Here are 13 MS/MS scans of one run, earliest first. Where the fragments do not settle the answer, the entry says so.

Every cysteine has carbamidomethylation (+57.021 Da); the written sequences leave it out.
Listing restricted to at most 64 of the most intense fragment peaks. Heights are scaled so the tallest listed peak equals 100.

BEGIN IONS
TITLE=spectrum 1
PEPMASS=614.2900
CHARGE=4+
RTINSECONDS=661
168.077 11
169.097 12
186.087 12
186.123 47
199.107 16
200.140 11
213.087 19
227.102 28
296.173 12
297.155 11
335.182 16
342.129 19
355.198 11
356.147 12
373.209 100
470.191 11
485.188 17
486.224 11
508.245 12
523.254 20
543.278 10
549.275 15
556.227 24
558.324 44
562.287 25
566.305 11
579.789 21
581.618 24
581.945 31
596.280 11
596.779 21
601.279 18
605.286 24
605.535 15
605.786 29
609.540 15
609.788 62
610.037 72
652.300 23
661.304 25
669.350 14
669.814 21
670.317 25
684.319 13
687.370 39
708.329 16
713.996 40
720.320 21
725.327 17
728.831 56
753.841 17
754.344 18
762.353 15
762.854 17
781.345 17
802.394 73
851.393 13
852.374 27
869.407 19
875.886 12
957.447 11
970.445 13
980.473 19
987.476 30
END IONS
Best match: QGKPEEEAKPDEQGQDEGKPEK selected as M+1 (prob. 90%)
Explained peaks:
168.077 → b(2)-H2O
186.087 → b(2)
186.123 → int(GK)
199.107 → int(PE-CO)
200.140 → int(AK)
213.087 → int(PD)
227.102 → int(PE)
296.173 → b(3)-H2O
297.155 → b(3)-NH3
335.182 → y(6)-H2O²⁺
342.129 → int(PDE)
355.198 → y(3)-H2O
356.147 → int(PEE)
373.209 → y(3)
470.191 → int(PDEQ)
485.188 → int(PEEE)
486.224 → y(13)³⁺
523.254 → b(5)-NH3
556.227 → int(PEEEA)
558.324 → y(5)
596.280 → b(11)-H2O²⁺
596.779 → b(11)-NH3²⁺
605.286 → b(11)²⁺
605.786 → b(11)²⁺ 13C
609.540 → p-H2O⁴⁺
609.788 → p-NH3⁴⁺
610.037 → p-NH3⁴⁺ 13C
652.300 → b(6)-NH3
661.304 → b(12)-NH3²⁺
669.814 → b(12)²⁺
670.317 → b(12)²⁺ 13C
684.319 → int(PEEEAK)
687.370 → y(6)
713.996 → y(19)³⁺
720.320 → y(13)-NH3²⁺
725.327 → b(13)-NH3²⁺
728.831 → y(13)²⁺
753.841 → b(14)-NH3²⁺
754.344 → b(14)-NH3²⁺ 13C
762.353 → b(14)²⁺
762.854 → b(14)²⁺ 13C
781.345 → b(7)-NH3
802.394 → y(7)
851.393 → b(8)-H2O
852.374 → b(8)-NH3
869.407 → b(8)
957.447 → y(17)²⁺
970.445 → y(9)-NH3
980.473 → b(9)-NH3
987.476 → y(9)

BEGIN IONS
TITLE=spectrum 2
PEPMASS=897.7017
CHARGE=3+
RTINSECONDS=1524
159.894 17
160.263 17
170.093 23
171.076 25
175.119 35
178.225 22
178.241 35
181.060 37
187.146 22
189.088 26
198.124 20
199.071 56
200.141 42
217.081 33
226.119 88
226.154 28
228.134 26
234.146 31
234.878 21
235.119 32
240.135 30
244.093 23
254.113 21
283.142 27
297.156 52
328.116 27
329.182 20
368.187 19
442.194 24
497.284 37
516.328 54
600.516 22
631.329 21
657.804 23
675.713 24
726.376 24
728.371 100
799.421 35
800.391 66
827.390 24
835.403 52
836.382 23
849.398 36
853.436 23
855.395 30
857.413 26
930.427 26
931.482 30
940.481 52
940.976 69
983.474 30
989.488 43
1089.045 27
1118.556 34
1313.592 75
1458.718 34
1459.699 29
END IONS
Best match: DTDSTGSPDRDGMPS[Phospho]PHEPPYHSK selected as M+1 (prob. 35%); DTDSTGS[Phospho]PDRDGMPSPHEPPYHSK selected as M+1 (prob. 10%); DTDS[Phospho]TGSPDRDGMPSPHEPPYHSK selected as M+1 (prob. 5%); DTDST[Phospho]GSPDRDGMPSPHEPPYHSK selected as M+1 (prob. 5%)
The fragments leave the site open.
Explained peaks, taking the likeliest candidate:
189.088 → a(2)
199.071 → b(2)-H2O
217.081 → b(2)
234.146 → y(2)
728.371 → y(6)
857.413 → y(7)

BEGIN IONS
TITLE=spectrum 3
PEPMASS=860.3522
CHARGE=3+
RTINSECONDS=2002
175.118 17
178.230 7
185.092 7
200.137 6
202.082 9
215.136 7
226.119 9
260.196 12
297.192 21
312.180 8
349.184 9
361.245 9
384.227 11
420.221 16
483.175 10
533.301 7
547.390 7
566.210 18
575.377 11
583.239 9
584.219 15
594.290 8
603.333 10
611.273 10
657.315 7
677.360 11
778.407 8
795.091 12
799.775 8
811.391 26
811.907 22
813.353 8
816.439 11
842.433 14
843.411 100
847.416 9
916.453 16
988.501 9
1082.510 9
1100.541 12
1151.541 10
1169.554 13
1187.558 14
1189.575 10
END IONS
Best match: SNS[Phospho]T[Phospho]ETLSPAKSPSSS[Phospho]TGSIASSR (prob. 10%); SNS[Phospho]TET[Phospho]LSPAKSPSSS[Phospho]TGSIASSR (prob. 10%); SNS[Phospho]T[Phospho]ETLSPAKS[Phospho]PSSSTGSIASSR (prob. 10%); SNS[Phospho]TET[Phospho]LSPAKS[Phospho]PSSSTGSIASSR (prob. 10%)
The fragments leave the site open.
Explained peaks, taking the likeliest candidate:
175.118 → y(1)
202.082 → b(2)
349.184 → y(3)
420.221 → y(4)
533.301 → y(5)
677.360 → y(7)
778.407 → y(8)

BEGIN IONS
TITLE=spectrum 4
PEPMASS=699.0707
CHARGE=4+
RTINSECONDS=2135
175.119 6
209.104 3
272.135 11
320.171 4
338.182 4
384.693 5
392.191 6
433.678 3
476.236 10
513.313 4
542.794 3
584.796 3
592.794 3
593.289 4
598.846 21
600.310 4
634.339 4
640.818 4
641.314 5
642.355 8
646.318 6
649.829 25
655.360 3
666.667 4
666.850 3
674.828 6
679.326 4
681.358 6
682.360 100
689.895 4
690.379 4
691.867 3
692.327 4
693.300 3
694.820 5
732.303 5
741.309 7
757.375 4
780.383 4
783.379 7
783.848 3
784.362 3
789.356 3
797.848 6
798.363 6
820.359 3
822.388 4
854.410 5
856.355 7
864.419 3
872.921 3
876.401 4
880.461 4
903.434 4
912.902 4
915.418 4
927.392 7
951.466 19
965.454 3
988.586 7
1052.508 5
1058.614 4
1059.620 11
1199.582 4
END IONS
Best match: RN[Deamidated]SSPRSPTNSS[Phospho]EIFTPAHEENVR (prob. 85%)
Explained peaks:
175.119 → y(1)
272.135 → b(2)
384.693 → b(7)-H2O²⁺
392.191 → y(6)²⁺
476.236 → y(8)²⁺
593.289 → b(11)²⁺
646.318 → y(5)
692.327 → b(13)-H3PO4²⁺
694.820 → p-NH3⁴⁺
732.303 → b(13)-H2O²⁺
741.309 → b(13)²⁺
783.379 → y(6)
797.848 → b(14)²⁺
822.388 → b(15)-H3PO4²⁺
854.410 → y(7)
872.921 → b(16)-H3PO4²⁺
912.902 → b(16)-H2O²⁺
951.466 → y(8)
1052.508 → y(9)
1199.582 → y(10)

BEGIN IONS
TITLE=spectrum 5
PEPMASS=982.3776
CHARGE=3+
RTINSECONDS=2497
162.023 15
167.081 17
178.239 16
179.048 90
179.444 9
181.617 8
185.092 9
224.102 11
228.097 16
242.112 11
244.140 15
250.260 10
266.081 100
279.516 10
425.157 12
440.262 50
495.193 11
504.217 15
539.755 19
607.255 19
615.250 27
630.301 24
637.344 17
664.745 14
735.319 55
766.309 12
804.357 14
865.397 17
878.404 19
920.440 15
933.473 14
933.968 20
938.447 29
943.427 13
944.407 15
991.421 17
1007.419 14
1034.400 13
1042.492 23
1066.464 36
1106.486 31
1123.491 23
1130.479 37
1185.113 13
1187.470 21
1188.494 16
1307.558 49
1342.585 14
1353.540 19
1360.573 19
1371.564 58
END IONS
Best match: SRT[Phospho]LS[Phospho]QSSESGT[Phospho]LPSGPPGHTM[Oxidation]EVSC (prob. 15%); SRT[Phospho]LS[Phospho]QSSES[Phospho]GTLPSGPPGHTM[Oxidation]EVSC (prob. 15%); SRT[Phospho]LS[Phospho]QS[Phospho]SESGTLPSGPPGHTM[Oxidation]EVSC (prob. 10%); SRT[Phospho]LS[Phospho]QSS[Phospho]ESGTLPSGPPGHTM[Oxidation]EVSC (prob. 10%)
The fragments leave the site open.
Explained peaks, taking the likeliest candidate:
167.081 → int(PS-H2O)
179.048 → y(1)
185.092 → int(PS)
224.102 → int(PSG-H2O)
242.112 → int(PSG)
244.140 → b(2)
266.081 → y(2)
425.157 → b(3)
440.262 → b(4)-H3PO4
607.255 → b(5)-H3PO4
735.319 → b(6)-H3PO4
1066.464 → y(10)-CH4SO
1187.470 → y(11)
1371.564 → y(13)

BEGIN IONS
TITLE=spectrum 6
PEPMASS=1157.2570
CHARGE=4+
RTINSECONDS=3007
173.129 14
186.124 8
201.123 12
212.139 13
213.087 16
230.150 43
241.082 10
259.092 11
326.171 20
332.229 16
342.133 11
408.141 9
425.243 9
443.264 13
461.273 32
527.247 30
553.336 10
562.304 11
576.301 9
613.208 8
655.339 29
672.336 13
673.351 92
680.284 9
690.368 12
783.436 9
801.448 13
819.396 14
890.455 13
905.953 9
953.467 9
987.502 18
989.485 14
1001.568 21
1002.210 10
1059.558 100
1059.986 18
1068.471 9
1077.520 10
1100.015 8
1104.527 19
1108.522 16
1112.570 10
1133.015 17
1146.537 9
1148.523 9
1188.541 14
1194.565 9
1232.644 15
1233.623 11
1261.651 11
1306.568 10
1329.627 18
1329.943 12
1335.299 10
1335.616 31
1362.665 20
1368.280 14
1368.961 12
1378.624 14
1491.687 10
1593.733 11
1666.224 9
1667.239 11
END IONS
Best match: no peptide assigned

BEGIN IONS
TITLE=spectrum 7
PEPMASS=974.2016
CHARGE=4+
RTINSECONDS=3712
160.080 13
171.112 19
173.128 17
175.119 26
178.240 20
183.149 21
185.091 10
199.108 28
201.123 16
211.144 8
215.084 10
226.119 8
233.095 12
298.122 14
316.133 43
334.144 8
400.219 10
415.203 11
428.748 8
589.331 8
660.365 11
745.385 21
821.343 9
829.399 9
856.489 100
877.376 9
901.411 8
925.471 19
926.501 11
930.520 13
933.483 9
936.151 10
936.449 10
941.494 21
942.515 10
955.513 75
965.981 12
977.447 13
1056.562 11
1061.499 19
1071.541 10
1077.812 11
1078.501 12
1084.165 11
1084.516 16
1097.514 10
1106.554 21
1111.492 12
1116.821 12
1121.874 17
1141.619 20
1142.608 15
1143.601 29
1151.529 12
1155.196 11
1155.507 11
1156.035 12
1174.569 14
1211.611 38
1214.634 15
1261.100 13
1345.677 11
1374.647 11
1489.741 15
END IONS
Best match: MTTVLSESSGPS[Phospho]NASHSSSRESHLSN[Deamidated]GLDPVAETAIR selected as M+1 (prob. 20%); MTTVLSESSGPSNAS[Phospho]HSSSRESHLSNGLDPVAETAIR selected as M+2 (prob. 5%); MTTVLSESSGPS[Phospho]NASHSSSRESHLSNGLDPVAETAIR selected as M+2 (prob. 5%); MTTVLSESSGPSNASHSSSRESHLS[Phospho]NGLDPVAETAIR selected as M+2 (prob. 5%)
Explained peaks, taking the likeliest candidate:
175.119 → y(1)
215.084 → b(2)-H2O
233.095 → b(2)
316.133 → b(3)-H2O
334.144 → b(3)
415.203 → b(4)-H2O
428.748 → y(8)²⁺
589.331 → y(5)
660.365 → y(6)
856.489 → y(8)
1141.619 → y(11)

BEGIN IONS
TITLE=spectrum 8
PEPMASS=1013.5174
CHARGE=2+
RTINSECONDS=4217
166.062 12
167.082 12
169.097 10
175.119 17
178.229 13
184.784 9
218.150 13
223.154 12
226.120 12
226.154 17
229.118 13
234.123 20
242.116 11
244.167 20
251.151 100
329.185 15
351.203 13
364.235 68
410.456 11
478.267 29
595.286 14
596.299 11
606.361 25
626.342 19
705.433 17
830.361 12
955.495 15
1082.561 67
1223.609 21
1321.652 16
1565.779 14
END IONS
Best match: LHIIEVGT[Phospho]PPTGNQPFPK selected as M+1 (prob. 90%)
Explained peaks:
223.154 → a(2)
226.120 → int(QP)
226.154 → y(2)-H2O
229.118 → int(EV)
244.167 → y(2)
251.151 → b(2)
364.235 → b(3)
595.286 → int(PPTGNQ)
606.361 → b(5)
705.433 → b(6)
1082.561 → y(10)

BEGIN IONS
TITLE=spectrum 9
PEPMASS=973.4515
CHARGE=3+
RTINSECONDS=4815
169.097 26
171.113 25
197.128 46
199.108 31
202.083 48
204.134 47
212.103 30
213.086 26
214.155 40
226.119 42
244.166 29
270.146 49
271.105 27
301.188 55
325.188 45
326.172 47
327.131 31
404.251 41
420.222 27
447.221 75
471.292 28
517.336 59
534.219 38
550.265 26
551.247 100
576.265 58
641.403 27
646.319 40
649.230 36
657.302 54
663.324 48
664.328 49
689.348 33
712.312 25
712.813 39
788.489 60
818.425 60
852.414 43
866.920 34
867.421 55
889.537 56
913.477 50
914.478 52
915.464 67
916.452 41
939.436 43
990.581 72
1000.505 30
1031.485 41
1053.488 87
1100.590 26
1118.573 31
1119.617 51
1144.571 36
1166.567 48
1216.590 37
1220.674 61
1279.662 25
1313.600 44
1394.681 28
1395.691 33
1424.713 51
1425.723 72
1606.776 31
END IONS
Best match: NSSLS[Phospho]PGLNTSNGDGSETETTSAILASVK selected as M+1 (prob. 60%); NSSLS[Phospho]PGLNTSN[Deamidated]GDGSETETTSAILASVK (prob. 10%); NSS[Phospho]LSPGLNTSNGDGSETETTSAILASVK selected as M+1 (prob. 10%)
Explained peaks, taking the likeliest candidate:
202.083 → b(2)
271.105 → b(3)-H2O
404.251 → y(4)
517.336 → y(5)
649.230 → b(6)-NH3
788.489 → y(8)
852.414 → b(9)-H3PO4
889.537 → y(9)
990.581 → y(10)
1119.617 → y(11)
1166.567 → y(24)-NH3²⁺
1220.674 → y(12)

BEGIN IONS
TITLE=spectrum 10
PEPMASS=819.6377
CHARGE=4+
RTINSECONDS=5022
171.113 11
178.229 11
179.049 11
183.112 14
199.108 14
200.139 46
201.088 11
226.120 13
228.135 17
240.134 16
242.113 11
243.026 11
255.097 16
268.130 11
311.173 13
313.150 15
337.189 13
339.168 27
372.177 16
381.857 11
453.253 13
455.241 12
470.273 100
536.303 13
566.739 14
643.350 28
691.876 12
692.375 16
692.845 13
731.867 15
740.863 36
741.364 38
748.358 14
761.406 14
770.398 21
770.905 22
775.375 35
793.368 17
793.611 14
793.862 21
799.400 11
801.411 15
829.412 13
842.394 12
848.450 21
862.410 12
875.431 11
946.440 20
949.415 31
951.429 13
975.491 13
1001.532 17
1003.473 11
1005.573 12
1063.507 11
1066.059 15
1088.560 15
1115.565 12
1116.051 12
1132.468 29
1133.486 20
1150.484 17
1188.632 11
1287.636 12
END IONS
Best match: SPGAFDMSGVGGSLAESVGSPPPAATPT[Phospho]PTPPTR selected as M+2 (prob. 65%); SPGAFDMSGVGGSLAESVGSPPPAATPTPT[Phospho]PPTR selected as M+2 (prob. 20%)
The fragments leave the site open.
Explained peaks, taking the likeliest candidate:
226.120 → int(PGA)
240.134 → int(PAA)
242.113 → b(3)
313.150 → b(4)
337.189 → int(PPAA)
339.168 → int(GSPP)
470.273 → y(4)
643.350 → y(13)-H3PO4²⁺
691.876 → y(14)-H3PO4²⁺
692.375 → y(14)-H3PO4²⁺ 13C
740.863 → y(14)²⁺
741.364 → y(14)²⁺ 13C
775.375 → y(15)-H2O²⁺
946.440 → y(8)
949.415 → b(10)
1132.468 → b(13)-H2O
1150.484 → b(13)
1188.632 → y(12)-H3PO4

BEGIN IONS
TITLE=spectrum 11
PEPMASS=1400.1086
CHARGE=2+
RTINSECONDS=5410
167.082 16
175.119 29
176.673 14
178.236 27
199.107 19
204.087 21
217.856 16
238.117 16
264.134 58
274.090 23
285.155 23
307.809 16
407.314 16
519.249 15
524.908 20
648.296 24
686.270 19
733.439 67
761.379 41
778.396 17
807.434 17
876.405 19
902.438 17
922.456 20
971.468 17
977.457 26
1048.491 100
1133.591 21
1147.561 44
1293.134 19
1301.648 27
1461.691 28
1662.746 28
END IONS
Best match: LSS[Phospho]PLESQQQCWQVATDIENTER (prob. 50%); LSSPLES[Phospho]QQQCWQVATDIENTER (prob. 25%); LS[Phospho]SPLESQQQCWQVATDIENTER (prob. 15%)
The fragments leave the site open.
Explained peaks, taking the likeliest candidate:
175.119 → y(1)
519.249 → y(4)
648.296 → y(5)
761.379 → y(6)
876.405 → y(7)
977.457 → y(8)
1048.491 → y(9)
1147.561 → y(10)
1461.691 → y(12)

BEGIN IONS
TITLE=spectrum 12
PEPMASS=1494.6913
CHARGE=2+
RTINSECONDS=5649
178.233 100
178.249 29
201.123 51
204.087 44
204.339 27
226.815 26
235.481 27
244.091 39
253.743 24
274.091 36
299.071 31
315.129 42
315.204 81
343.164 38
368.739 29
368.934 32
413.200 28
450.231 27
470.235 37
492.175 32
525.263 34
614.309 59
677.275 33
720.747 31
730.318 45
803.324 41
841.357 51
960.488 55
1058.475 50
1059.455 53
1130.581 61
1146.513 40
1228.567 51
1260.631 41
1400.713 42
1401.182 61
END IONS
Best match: SLVQDAPLSDCTETIEGLAEQTFS[Phospho]PAK selected as M+1 (prob. 55%)
Explained peaks:
201.123 → b(2)
315.129 → int(QDA)
315.204 → y(3)
343.164 → int(VQD)
492.175 → int(CTET)
525.263 → b(5)-H2O
614.309 → b(6)
730.318 → y(6)
841.357 → y(7)-NH3
960.488 → y(9)-H3PO4
1058.475 → y(9)
1130.581 → y(11)-H3PO4
1228.567 → y(11)

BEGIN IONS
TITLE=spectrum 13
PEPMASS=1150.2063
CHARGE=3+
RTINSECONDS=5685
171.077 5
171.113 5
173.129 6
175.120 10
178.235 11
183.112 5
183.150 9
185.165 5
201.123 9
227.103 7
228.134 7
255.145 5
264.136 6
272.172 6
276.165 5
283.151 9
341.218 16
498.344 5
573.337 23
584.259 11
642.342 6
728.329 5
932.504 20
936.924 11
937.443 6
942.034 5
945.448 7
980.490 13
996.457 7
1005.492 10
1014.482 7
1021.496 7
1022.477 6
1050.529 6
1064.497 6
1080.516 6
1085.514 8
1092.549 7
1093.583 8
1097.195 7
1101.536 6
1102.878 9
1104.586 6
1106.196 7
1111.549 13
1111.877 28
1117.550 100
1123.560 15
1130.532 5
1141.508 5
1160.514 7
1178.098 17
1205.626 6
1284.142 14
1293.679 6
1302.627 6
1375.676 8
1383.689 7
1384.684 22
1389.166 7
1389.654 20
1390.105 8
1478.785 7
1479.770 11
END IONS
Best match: RGS[Phospho]WDSLPDTSSTDRLDSVSIGSFLDTVTPR selected as M+1 (prob. 80%)
Explained peaks:
175.120 → y(1)
228.134 → y(4)-NH3²⁺
255.145 → y(2)-NH3
272.172 → y(2)
283.151 → b(3)-H3PO4
573.337 → y(5)
584.259 → b(5)-H3PO4
996.457 → b(9)-H3PO4
1383.689 → y(26)²⁺
1389.166 → b(26)-H3PO4²⁺
1478.785 → y(14)

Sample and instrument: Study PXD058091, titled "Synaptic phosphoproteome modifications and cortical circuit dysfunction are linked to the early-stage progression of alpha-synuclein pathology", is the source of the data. The analysed material came from Mus musculus. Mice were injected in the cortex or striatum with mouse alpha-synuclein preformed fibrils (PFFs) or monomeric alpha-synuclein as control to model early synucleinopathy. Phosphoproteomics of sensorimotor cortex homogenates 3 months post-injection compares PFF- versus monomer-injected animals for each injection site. Cortex homogenized in ammonium bicarbonate with inhibitors, acetone precipitated, reduced/alkylated (iodoethanol), barocycler trypsin digestion, C18 desalting, PolyMAC phosphopeptide enrichment; nanoLC C18 160-min gradient, Orbitrap Fusion Lumos DDA HCD. Sample conditions: strain: C57; material: sensorimotor cortex homogenate; treatment: monomeric alpha-synuclein (control); time: 3 months post-injection; extract: phosphopeptide enrichment (PolyMAC). The protease used was trypsin. Note that the data were acquired on Orbitrap Fusion Lumos with HCD fragmentation.